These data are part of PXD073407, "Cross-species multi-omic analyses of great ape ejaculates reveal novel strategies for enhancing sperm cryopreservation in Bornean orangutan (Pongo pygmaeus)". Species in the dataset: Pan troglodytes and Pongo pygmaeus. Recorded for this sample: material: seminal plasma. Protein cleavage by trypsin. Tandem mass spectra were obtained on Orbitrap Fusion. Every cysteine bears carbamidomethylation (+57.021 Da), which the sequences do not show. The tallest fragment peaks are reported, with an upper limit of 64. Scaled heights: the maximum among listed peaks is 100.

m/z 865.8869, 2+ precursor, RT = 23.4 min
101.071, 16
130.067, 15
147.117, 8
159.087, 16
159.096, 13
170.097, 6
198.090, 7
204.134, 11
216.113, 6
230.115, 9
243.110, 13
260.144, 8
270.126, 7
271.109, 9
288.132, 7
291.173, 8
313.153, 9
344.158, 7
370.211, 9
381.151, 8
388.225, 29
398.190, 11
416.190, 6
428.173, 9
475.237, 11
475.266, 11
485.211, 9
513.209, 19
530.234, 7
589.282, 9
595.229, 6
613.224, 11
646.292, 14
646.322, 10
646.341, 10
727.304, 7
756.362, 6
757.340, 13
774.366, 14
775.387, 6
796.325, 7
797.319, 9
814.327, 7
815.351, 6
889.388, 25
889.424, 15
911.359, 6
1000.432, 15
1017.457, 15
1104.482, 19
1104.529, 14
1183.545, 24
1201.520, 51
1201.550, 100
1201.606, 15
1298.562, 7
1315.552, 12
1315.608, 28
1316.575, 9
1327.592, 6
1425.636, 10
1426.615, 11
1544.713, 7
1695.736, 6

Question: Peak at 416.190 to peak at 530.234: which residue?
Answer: The residue mass of asparagine (N) is 114.043, which matches the gap of 114.044.

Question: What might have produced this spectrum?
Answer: WTQNPSQDQGNSPSGK
Confidence: confident

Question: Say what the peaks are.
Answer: 101.071 imm(Q), 204.134 y2, 230.115 int. TQ, 243.110 int. QN, 260.144 a2, 270.126 b2-H2O, 288.132 b2, 313.153 int. PSQ, 344.158 int. TQN, 370.211 y4-H2O, 388.225 y4, 398.190 b3-H2O, 416.190 b3, 428.173 int. PSQD, 513.209 b4-NH3, 530.234 b4, 646.322 y7, 756.362 y8-H2O, 757.340 y8-NH3, 774.366 y8, 889.388 y9, 1000.432 y10-NH3, 1017.457 y10, 1104.482 y11, 1183.545 y12-H2O, 1201.550 y12, 1298.562 y13-NH3, 1315.608 y13, 1425.636 y14-H2O, 1426.615 y14-NH3, 1544.713 y15

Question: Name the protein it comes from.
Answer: Semenogelin I isoform a preproprotein (SEMG1, A4K2P2, Pan troglodytes), residues 138 to 153; number of other genes with the same peptide: 1.

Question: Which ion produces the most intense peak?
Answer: The peak at m/z 1201.550 is assigned to y12, which represents the last 12 residues (PSQDQGNSPSGK), charge 1+.

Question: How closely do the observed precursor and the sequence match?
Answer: The expected m/z is 865.8901, making the error -3.7 ppm.

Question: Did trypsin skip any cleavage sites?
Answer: It has none.